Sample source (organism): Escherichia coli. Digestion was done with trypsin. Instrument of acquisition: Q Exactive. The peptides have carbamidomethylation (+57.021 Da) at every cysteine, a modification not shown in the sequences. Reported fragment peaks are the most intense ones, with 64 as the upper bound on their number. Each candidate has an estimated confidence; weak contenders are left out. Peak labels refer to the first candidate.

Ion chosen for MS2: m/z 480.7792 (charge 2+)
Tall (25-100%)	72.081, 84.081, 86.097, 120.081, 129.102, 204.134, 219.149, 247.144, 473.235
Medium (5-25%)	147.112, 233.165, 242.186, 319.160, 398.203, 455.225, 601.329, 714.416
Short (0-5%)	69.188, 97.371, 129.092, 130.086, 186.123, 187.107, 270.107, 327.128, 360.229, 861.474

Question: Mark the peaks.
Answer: 72.081 is imm(V); 84.081 is imm(K-NH3); 86.097 is imm(L/I); 120.081 is imm(F); 129.102 is y1-H2O; 130.086 is y1-NH3; 147.112 is y1; 186.123 is y2-H2O; 187.107 is y2-NH3; 204.134 is y2; 219.149 is a2; 242.186 is int. IK; 247.144 is b2; 270.107 is int. PGN[Deamidated]; 319.160 is y3; 327.128 is int. PGN[Deamidated]G; 360.229 is b3; 398.203 is int. KPGN[Deamidated]; 473.235 is y5; 601.329 is y6; 714.416 is y7; 861.474 is y8

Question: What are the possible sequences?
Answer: VFIKPGN[Deamidated]GK, 0.99

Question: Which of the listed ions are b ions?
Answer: b2 and b3.

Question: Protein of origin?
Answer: Small ribosomal subunit protein uS9 (rpsI, P0A7X5), residues 19 to 27.

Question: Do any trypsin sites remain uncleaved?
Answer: It has none.

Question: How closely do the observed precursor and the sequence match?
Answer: Error -0.2 ppm vs. calculated m/z 480.7793.